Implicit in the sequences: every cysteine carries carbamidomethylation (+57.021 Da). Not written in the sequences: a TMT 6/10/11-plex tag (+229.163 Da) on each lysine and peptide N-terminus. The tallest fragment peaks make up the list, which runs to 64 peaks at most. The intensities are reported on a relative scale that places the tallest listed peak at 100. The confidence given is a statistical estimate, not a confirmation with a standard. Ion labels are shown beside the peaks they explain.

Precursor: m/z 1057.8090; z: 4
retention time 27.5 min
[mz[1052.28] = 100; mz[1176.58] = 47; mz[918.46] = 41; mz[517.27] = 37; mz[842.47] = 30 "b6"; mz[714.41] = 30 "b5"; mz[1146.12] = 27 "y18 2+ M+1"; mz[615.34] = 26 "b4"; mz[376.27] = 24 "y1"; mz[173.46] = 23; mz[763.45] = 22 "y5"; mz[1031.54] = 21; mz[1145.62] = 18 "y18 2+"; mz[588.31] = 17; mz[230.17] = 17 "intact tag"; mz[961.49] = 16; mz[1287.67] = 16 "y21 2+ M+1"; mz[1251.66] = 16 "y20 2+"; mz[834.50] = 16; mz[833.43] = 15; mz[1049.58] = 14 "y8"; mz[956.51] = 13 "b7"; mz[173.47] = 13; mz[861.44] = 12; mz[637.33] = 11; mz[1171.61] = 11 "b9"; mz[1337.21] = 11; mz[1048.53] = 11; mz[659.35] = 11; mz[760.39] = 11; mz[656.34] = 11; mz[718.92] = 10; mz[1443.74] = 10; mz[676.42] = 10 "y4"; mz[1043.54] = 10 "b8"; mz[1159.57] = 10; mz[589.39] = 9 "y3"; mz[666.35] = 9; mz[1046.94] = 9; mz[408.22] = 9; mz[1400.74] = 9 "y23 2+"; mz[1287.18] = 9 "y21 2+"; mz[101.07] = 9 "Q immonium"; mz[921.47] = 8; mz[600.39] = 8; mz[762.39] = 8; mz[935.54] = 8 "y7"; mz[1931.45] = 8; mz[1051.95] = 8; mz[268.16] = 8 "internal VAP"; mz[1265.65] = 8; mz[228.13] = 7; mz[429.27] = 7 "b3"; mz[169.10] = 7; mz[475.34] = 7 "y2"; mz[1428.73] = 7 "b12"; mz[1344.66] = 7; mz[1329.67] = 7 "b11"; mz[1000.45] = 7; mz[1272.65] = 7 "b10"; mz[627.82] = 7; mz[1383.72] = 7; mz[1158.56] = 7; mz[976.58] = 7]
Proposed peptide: AGAWVQNSQTGVQVAPDLRPFTQLQQENTASSNVK (99%)
PTMs: only the fixed ones; Molecular formula: C178[13C]8H297N51[15N]2O59; Theoretical neutral mass: 4227.2078 Da; Cleavages seen: 20 of 34; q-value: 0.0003; Measured neutral mass: 4227.207 Da; Residues whose order the peaks leave open: A1-A3, Q13-V14, P16-D17, L18-E27, T29-A30

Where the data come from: The analysed material came from Thermochaetoides thermophila. Sample details: strain: CGMCC 3.17990; material: mycelium; medium: CCM medium; time: 3 days growth; temperature: 30, 50 and 55 °C mixed in one TMT set; fraction: 17. Digestion protease: trypsin. Acquired on Q Exactive Plus with HCD.